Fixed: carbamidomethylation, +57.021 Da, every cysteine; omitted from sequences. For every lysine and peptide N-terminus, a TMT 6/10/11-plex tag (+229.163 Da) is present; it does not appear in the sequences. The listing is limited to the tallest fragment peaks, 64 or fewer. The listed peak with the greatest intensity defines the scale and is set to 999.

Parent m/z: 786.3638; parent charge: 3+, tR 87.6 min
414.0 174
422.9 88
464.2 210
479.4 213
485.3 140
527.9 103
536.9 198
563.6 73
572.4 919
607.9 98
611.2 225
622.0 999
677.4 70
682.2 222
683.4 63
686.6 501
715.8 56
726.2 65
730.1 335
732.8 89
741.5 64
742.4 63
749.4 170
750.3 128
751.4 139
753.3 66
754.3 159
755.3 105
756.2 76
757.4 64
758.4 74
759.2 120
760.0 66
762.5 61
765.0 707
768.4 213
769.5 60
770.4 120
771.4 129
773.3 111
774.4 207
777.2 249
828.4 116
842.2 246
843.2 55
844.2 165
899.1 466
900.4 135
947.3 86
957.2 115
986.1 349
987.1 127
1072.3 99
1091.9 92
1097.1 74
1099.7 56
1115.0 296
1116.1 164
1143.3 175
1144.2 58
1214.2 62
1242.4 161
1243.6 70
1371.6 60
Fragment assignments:
mz,ion
464.2,y3
682.2,y5
842.2,y6
899.1,y7
986.1,y8
1214.2,y10
607.9,y10(2+)
414.0,b2
485.3,b3
773.3,b7
844.2,b8
957.2,b9
1072.3,b10
536.9,b10(2+)
1143.3,b11
1242.4,b12
622.0,b12(2+)
1371.6,b13
686.6,b13(2+)
730.1,b14(2+)
758.4,b15(2+)
947.3,b18(2+)
1091.9,b20(2+)
1097.1,y9-18
527.9,b10-18(2+)
677.4,b13-18(2+)
749.4,b15-18(2+)
572.4,b11(2+) or b4
611.2,y4 or b5-18
683.4,y5+i
843.2,y6+i
987.1,y8+i
1144.2,b11+i
Candidate: ALASGGSALDAVESGCAM(ox)CER (prob. 0.99)
Mods: oxidation on M18
Explained intensity: 62%
Backbone bonds with an ion: 14 of 20
From protein: N(4)-(beta-N-acetylglucosaminyl)-L-asparaginase (AGA, P20933)
Organism: Homo sapiens
Precursor neutral mass: 2356.070 Da
Residues whose order the peaks leave open: A1-L2, S4-S7, A17-M18, C19-E20

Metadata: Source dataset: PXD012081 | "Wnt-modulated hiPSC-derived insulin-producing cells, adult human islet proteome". Species: Homo sapiens. Sample details: run type: fraction series; material: hiPSC-derived pancreatic endocrine cells and adult pancreatic islets (mixed in TMT pool); extract: basic pH reversed-phase peptide fraction. Peptides were produced with trypsin as the protease. Data were collected with CID fragmentation on Orbitrap Fusion. Fragment tolerance: 0.5 m/z.